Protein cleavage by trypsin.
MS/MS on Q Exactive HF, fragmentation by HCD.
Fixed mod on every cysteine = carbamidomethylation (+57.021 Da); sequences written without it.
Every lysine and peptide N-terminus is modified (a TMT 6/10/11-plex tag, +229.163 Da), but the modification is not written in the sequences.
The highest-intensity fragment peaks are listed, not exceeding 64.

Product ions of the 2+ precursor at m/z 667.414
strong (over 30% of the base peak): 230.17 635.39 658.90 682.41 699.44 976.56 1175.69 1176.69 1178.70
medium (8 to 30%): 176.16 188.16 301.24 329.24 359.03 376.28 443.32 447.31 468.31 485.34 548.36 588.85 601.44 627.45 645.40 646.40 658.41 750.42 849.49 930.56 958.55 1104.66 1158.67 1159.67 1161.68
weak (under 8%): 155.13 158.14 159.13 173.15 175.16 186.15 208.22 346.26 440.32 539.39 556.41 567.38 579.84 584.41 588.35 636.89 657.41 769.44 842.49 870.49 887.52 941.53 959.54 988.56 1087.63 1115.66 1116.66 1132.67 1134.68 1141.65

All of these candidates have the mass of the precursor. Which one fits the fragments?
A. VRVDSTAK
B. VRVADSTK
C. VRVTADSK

The peptide is VRVDSTAK (A). Matching b and y ions: 12 for A, 7 for B and 7 for C.

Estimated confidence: 0.99
Annotation:
  376.28 y1
  447.31 y2
  548.36 y3
  635.39 y4
  750.42 y5
  849.49 y6
  329.24 b1
  485.34 b2
  584.41 b3
  699.44 b4
  887.52 b6
  958.55 b7
  988.56 y7-17
  468.31 b2-17
  567.38 b3-17
  682.41 b4-17
  769.44 b5-17
  870.49 b6-17
  941.53 b7-17
  301.24 a1
  556.41 a3
  930.56 a7
  658.41 prec-18^2+
  658.90 prec-17^2+
  230.17 intact tag